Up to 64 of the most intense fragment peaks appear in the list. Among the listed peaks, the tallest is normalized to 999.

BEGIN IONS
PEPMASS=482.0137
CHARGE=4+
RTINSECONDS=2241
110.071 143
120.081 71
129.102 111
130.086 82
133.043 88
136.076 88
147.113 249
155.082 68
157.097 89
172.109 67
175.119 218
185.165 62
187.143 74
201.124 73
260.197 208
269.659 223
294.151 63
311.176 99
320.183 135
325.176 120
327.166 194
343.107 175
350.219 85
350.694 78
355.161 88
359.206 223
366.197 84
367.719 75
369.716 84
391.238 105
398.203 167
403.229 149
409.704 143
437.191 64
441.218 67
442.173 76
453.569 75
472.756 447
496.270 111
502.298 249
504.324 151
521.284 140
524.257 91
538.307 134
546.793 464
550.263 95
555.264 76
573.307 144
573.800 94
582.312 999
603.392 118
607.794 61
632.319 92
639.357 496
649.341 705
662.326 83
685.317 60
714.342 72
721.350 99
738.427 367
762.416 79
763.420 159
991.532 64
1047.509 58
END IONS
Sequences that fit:
  VIHGNQIATN[Ammonia-loss]GVVHVIDR 70%
  something unlisted 30%
Marked peaks: 110.071 imm H, 129.102 GV-CO internal, 157.097 GV internal, 175.119 y1, 185.165 a2, 311.176 y5-H2O^2, 320.183 y5^2, 325.176 b6^2, 350.219 b3, 355.161 TN[Ammonia-loss]GV internal, 369.716 y6^2, 403.229 y3, 437.191 HGNQ internal, 496.270 y9^2, 502.298 y4, 521.284 b5, 546.793 y10^2, 573.307 y11-H2O^2, 573.800 y11-NH3^2, 582.312 y11^2, 632.319 b6-NH3, 639.357 y5, 649.341 b6, 738.427 y6, 991.532 y9

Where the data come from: This sample is of Rattus norvegicus origin. The sample: material: decellularized polycaprolactone fiber reinforced biotube. The digestion used trypsin. Precursors were fragmented using HCD; instrument: Orbitrap Fusion.